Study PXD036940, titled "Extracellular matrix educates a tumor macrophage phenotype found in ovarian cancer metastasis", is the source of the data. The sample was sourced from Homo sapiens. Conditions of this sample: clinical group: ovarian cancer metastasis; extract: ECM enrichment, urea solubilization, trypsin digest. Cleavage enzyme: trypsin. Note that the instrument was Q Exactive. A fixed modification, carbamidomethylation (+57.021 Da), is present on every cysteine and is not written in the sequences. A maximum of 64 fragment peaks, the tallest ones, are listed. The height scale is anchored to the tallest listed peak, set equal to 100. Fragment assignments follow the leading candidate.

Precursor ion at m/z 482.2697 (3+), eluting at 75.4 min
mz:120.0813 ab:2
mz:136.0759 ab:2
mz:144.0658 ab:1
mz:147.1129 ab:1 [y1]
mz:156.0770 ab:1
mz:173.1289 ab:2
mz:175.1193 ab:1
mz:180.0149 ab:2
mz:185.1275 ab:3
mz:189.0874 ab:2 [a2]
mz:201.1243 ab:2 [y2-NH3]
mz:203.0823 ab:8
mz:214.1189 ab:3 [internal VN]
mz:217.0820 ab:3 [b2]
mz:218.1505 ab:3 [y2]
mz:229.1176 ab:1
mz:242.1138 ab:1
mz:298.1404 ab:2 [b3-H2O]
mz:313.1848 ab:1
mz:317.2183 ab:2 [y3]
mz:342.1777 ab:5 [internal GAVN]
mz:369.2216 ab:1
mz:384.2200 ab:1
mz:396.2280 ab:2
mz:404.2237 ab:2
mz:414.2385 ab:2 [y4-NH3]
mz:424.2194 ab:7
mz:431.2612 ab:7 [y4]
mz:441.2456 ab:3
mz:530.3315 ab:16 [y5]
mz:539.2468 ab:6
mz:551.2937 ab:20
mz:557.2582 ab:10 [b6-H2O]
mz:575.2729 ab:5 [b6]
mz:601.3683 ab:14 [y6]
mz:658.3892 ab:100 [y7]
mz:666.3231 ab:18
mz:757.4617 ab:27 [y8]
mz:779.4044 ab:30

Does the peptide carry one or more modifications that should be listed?
None to report.

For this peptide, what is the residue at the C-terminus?
K = lysine.

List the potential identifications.
DTVTTGLVGAVNVAK, confident, 99%

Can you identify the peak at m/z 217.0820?
m/z 217.0820 is labelled b2, which refers to the first 2 residues (DT), charge 1+.

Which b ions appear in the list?
b2 and b6.

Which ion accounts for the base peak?
m/z: 658.3892 | Ion: y7 | Description: the last 7 residues (GAVNVAK), charge 1+

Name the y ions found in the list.
y1, y2, y3, y4, y5, y6, y7 and y8.